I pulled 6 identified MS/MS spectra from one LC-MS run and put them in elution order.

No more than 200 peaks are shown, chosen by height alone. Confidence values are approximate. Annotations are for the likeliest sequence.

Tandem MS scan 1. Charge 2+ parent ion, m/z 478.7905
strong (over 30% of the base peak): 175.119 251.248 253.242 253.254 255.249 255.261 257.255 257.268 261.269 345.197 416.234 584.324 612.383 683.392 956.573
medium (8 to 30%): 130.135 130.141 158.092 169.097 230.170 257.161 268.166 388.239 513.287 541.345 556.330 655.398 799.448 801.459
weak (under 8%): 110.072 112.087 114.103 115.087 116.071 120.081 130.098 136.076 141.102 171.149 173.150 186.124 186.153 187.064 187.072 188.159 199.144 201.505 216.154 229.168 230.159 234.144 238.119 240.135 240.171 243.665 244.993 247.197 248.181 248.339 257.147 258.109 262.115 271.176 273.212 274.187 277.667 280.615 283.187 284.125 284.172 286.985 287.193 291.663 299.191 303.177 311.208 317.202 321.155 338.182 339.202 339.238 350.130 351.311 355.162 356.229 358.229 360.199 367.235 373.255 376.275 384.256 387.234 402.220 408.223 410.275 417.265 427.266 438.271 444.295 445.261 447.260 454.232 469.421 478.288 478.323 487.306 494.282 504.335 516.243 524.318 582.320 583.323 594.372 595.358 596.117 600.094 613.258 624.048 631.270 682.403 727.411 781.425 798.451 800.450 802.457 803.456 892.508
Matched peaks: y1+ = 175.119, y2+ = 274.187, y3+ = 373.255, y4+ = 444.295, y5+ = 541.345, y5++ = 271.176, y6+ = 612.383, b1+ = 345.197, b2+ = 416.234, b3+ = 513.287, b4+ = 584.324, b5+ = 683.392, y1-NH3+ = 158.092, y2-NH3+ = 257.161, y3-NH3+ = 356.229, y4-NH3+ = 427.266, y5-NH3+ = 524.318, y6-NH3+ = 595.358, a1+ = 317.202, a2+ = 388.239, a4+ = 556.330, a5+ = 655.398, parent+ = 956.573, internal-AP-CO = 141.102, internal-AP = 169.097, internal-VV-CO = 171.149, internal-VV = 199.144, internal-APA = 240.135, internal-PAV = 268.166, internal-APAV = 339.202, internal-PAVV = 367.235, immonium R-NH3 = 112.087, intact tag = 230.170, tag reporter = 130.135, tag reporter = 130.141
Match: [+229.1629]-DAPAVVR
Confidence: confident
Modified residues: a TMT 6/10/11-plex tag on the N-terminus
Formula: C39[13C]4H74N11[15N]O12
Error: +1.1 ppm
Neutral mass: 955.566 Da

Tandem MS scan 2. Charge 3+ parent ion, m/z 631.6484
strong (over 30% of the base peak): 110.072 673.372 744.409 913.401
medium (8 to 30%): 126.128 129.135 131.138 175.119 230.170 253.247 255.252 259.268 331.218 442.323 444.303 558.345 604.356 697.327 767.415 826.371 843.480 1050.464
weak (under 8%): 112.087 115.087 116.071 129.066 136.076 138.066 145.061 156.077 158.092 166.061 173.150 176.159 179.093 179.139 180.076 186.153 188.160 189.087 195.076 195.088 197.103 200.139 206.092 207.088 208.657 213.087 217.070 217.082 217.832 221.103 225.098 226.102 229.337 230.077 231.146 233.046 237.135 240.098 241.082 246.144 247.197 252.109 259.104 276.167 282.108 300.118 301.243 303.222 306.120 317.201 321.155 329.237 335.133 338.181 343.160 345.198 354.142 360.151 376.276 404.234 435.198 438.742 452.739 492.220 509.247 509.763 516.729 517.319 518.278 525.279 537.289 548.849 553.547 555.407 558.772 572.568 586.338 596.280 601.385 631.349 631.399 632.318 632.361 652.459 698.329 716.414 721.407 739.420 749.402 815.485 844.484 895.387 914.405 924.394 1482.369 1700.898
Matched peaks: y1+ = 175.119, y2+ = 338.181, y4+ = 509.247, y5+ = 596.280, y6+ = 697.327, y7+ = 826.371, y8+ = 913.401, y9+ = 1050.464, b1+ = 331.218, b2+ = 444.303, b3+ = 558.345, b4+ = 673.372, b5+ = 744.409, b6+ = 843.480, y1-NH3+ = 158.092, y2-NH3+ = 321.155, y3-NH3+ = 435.198, y4-NH3+ = 492.220, y8-H2O+ = 895.387, y9-H2O++ = 516.729, b8-H2O++ = 525.279, a1+ = 303.222, a5+ = 716.414, a6+ = 815.485, internal-SG = 145.061, internal-TS = 189.087, internal-HS-CO = 197.103, internal-HS-H2O = 207.088, internal-SE = 217.082, internal-HS = 225.098, internal-ND = 230.077, internal-VH = 237.135, internal-SGN = 259.104, internal-GNY = 335.133, internal-LND = 343.160, internal-HSE = 354.142, internal-TSGN = 360.151, immonium H = 110.072, immonium R-NH3 = 112.087, immonium Y = 136.076, intact tag = 230.170, tag reporter = 126.128, tag reporter = 129.135, tag reporter = 131.138, internal-HS M+1 = 226.102, y6+ M+1 = 698.329, b6+ M+1 = 844.484, y8+ M+1 = 914.405
Match: [+229.1629]-TLNDAVHSETSGNYR
Confidence: confident
Modified residues: a TMT 6/10/11-plex tag on the N-terminus
Formula: C76[13C]4H126N23[15N]O29
Error: +0.3 ppm
Neutral mass: 1891.923 Da

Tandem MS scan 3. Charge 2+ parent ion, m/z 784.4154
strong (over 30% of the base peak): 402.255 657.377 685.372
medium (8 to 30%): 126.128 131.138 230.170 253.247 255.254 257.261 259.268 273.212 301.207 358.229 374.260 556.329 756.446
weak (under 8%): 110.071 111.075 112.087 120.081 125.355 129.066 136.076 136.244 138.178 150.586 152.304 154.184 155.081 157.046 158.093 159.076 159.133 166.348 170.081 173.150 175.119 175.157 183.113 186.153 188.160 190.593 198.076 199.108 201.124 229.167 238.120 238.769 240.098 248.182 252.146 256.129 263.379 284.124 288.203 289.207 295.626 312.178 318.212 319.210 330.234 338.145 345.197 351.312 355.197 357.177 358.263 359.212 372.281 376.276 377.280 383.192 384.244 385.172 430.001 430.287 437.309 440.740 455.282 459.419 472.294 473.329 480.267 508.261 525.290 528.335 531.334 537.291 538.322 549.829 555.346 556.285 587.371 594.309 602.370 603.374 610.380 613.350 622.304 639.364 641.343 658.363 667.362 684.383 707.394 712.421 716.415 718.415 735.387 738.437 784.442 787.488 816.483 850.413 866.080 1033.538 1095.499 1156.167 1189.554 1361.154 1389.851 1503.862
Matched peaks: y1+ = 376.276, y2+ = 473.329, y3+ = 587.371, y4+ = 718.415, b1+ = 345.197, b2+ = 508.261, b3+ = 622.304, b4+ = 735.387, b5+ = 850.413, b7+ = 1095.499, y1-H2O+ = 358.263, a2+ = 480.267, a3+ = 594.309, a4+ = 707.394, immonium Y = 136.076, intact tag = 230.170, tag reporter = 126.128, tag reporter = 131.138, y1+ M+1 = 377.280
Match: [+229.1629]-DYNIDMNPK[+229.1629]
Confidence: probable
Modified residues: a TMT 6/10/11-plex tag on the N-terminus and a TMT 6/10/11-plex tag on K9
Formula: C63[13C]8H112N14[15N]2O21S
Error: +2.9 ppm
Neutral mass: 1566.816 Da

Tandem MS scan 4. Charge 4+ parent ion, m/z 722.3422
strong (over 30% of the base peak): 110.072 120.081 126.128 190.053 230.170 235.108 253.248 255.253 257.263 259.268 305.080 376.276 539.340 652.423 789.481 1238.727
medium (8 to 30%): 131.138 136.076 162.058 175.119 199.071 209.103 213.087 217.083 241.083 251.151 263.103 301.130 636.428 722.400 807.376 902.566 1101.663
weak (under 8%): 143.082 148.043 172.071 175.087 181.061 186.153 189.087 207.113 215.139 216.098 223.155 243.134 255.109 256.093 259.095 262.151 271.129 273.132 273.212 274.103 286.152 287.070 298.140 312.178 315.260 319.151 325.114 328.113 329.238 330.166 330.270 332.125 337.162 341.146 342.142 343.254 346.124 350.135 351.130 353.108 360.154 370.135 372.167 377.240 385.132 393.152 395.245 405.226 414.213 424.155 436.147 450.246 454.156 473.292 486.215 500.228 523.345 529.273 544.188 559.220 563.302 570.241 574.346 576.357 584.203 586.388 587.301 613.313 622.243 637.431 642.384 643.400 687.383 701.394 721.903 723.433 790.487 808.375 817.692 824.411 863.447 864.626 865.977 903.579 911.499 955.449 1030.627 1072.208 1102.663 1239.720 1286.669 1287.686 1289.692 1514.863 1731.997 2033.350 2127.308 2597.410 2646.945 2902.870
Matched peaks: y1+ = 376.276, y2+ = 539.340, y3+ = 652.423, y4+ = 789.481, y4++ = 395.245, y5+ = 902.566, y6+ = 1030.627, y7+ = 1101.663, y8+ = 1238.727, y9++ = 701.394, y10+ = 1514.863, y12++ = 865.977, b1+ = 190.053, b2+ = 305.080, b2-CH4SO+ = 241.083, b2-H2O+ = 287.070, a1+ = 162.058, a3+ = 424.155, internal-NG = 172.071, internal-ST = 189.087, internal-SE-H2O = 199.071, internal-FS-CO = 207.113, internal-HA = 209.103, internal-EL-CO = 215.139, internal-TN = 216.098, internal-SE = 217.083, internal-IH-CO = 223.155, internal-FS = 235.108, internal-EL = 243.134, internal-IH = 251.151, internal-GSE-H2O = 256.093, internal-DF = 263.103, internal-YH-CO = 273.132, internal-GSE = 274.103, internal-YH = 301.130, internal-SEE-H2O = 328.113, internal-SEL = 330.166, internal-DFS-H2O = 332.125, internal-HAQ = 337.162, internal-SEE = 346.124, internal-DFS = 350.135, internal-STNG = 360.154, internal-YHA = 372.167, internal-LYH = 414.213, internal-HAQI = 450.246, internal-YHAQ = 500.228, immonium H = 110.072, immonium F = 120.081, immonium Y = 136.076, intact tag = 230.170, tag reporter = 126.128, tag reporter = 131.138, y4+ M+1 = 790.487, y7+ M+1 = 1102.663
Match: [+42.0106]-M[+15.9949]DFSTNGSEESELYHAQIHLYK[+229.1629]
Confidence: confident
Modified residues: acetylation on the N-terminus, oxidation on M1 and a TMT 6/10/11-plex tag on K22
Formula: C124[13C]4H189N30[15N]O43S
Error: +0.6 ppm
Neutral mass: 2885.340 Da

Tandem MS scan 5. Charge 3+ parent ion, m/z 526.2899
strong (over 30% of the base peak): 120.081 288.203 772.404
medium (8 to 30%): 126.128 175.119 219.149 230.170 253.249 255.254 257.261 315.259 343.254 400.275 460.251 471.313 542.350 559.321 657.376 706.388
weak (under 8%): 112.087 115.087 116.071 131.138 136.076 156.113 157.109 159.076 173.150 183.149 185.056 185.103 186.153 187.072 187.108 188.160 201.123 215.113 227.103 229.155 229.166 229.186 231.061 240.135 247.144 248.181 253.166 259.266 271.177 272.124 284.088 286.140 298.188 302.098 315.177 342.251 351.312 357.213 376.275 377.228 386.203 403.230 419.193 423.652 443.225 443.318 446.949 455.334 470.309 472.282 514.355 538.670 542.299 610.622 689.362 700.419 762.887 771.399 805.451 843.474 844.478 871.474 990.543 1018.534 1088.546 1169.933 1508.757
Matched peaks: y1+ = 175.119, y2+ = 288.203, y3+ = 403.230, y4+ = 460.251, y5+ = 559.321, y6+ = 706.388, y7+ = 805.451, b1+ = 343.254, b2+ = 400.275, b3+ = 471.313, b4+ = 542.350, b5+ = 657.376, b6+ = 772.404, b7+ = 871.474, b8+ = 1018.534, y1-H2O+ = 157.109, y2-NH3+ = 271.177, y3-NH3+ = 386.203, y4-NH3+ = 443.225, y5-NH3+ = 542.299, y6-NH3+ = 689.362, y10-H2O+ = 1088.546, a1+ = 315.259, a3+ = 443.318, a4+ = 514.355, a7+ = 843.474, a8+ = 990.543, internal-AD-CO = 159.076, internal-AD = 187.072, internal-VF-CO = 219.149, internal-DD = 231.061, internal-VF = 247.144, internal-VGD = 272.124, internal-GDI = 286.140, internal-ADD = 302.098, internal-FVGD = 419.193, immonium R-NH3 = 112.087, immonium F = 120.081, intact tag = 230.170, tag reporter = 126.128, tag reporter = 131.138, a7+ M+1 = 844.478
Match: [+229.1629]-IGAADDVFVGDIR
Confidence: confident
Modified residues: a TMT 6/10/11-plex tag on the N-terminus
Formula: C67[13C]4H114N17[15N]O22
Error: +1.2 ppm
Neutral mass: 1575.848 Da

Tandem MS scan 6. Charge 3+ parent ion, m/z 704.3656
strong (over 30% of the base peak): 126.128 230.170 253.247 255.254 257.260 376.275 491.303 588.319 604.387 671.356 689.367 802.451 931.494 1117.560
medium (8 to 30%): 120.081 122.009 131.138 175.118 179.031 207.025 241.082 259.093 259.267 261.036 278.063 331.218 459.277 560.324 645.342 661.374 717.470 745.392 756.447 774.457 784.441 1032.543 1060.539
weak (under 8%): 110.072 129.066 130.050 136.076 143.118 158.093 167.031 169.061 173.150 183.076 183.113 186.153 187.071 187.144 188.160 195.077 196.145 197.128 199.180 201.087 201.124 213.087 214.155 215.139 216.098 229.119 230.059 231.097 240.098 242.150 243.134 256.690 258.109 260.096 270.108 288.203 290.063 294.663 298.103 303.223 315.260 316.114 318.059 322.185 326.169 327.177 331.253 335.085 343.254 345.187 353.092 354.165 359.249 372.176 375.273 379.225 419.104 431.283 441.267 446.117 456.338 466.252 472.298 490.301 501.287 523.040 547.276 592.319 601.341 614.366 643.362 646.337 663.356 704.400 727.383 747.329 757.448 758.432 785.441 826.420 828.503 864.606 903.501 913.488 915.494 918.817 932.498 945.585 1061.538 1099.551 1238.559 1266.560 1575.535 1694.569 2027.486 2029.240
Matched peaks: y1+ = 376.275, y2+ = 491.303, y3+ = 604.387, y4+ = 717.470, b1+ = 331.218, b2+ = 459.277, b3+ = 588.319, b4+ = 689.367, b5+ = 802.451, b6+ = 931.494, b7+ = 1060.539, b8+ = 1117.560, b9+ = 1266.560, y1-NH3+ = 359.249, y5-NH3+ = 828.503, b2-H2O+ = 441.267, b4-H2O+ = 671.356, b5-H2O+ = 784.441, b6-H2O+ = 913.488, b8-H2O+ = 1099.551, a1+ = 303.223, a2+ = 431.283, a3+ = 560.324, a4+ = 661.374, a5+ = 774.457, a6+ = 903.501, a7+ = 1032.543, a9+ = 1238.559, internal-EG-H2O = 169.061, internal-GC[+45.9877]-CO = 179.031, internal-EG = 187.071, internal-TL-CO = 187.144, internal-TL-H2O = 197.128, internal-ID-CO = 201.124, internal-GC[+45.9877] = 207.025, internal-ET-H2O = 213.087, internal-QL-CO = 214.155, internal-TL = 215.139, internal-ID = 229.119, internal-ET = 231.097, internal-QE-H2O = 240.098, internal-EE-H2O = 241.082, internal-QL = 242.150, internal-LE = 243.134, internal-QE = 258.109, internal-EE = 259.093, internal-C[+45.9877]Q = 278.063, internal-EEG-H2O = 298.103, internal-EEG = 316.114, internal-GC[+45.9877]Q = 335.085, internal-LEE-H2O = 354.165, internal-LEE = 372.176, intact tag = 230.170, tag reporter = 126.128, tag reporter = 131.138, internal-EE M+1 = 260.096, b5-H2O+ M+1 = 785.441, b6+ M+1 = 932.498, b7+ M+1 = 1061.538
Match: [+229.1629]-TQETLEEGC[+45.9877]QLIDK[+229.1629]
Confidence: probable
Neutral mass: 2110.075 Da

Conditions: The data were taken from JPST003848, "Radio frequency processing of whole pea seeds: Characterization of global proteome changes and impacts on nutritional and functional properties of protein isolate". organism=Lathyrus oleraceus subsp. oleraceus. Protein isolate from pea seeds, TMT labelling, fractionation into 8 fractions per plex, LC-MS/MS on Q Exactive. The sample: material: seed protein isolate. Proteins were cut into peptides with trypsin. For these measurements the instrument was Q Exactive.